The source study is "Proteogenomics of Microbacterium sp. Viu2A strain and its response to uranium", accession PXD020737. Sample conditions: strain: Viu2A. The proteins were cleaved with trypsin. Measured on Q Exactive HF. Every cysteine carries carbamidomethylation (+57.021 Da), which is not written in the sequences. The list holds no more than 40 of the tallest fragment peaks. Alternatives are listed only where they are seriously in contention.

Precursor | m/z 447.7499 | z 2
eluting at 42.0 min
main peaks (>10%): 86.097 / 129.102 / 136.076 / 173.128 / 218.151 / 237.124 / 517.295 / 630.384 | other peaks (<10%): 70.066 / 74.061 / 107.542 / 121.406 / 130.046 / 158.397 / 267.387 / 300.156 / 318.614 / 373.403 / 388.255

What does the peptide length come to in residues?
Residue count: 8.

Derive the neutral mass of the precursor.
893.485 Da; that is (m/z − 1.00728) times 2.

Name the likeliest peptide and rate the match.
TYIEGIAK (0.99)

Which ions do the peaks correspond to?
74.06 -> a1 | 86.10 -> imm L/I | 129.10 -> y1-H2O | 136.08 -> imm Y | 218.15 -> y2 | 237.12 -> a2 | 300.16 -> int(IEG) | 388.26 -> y4 | 517.30 -> y5 | 630.38 -> y6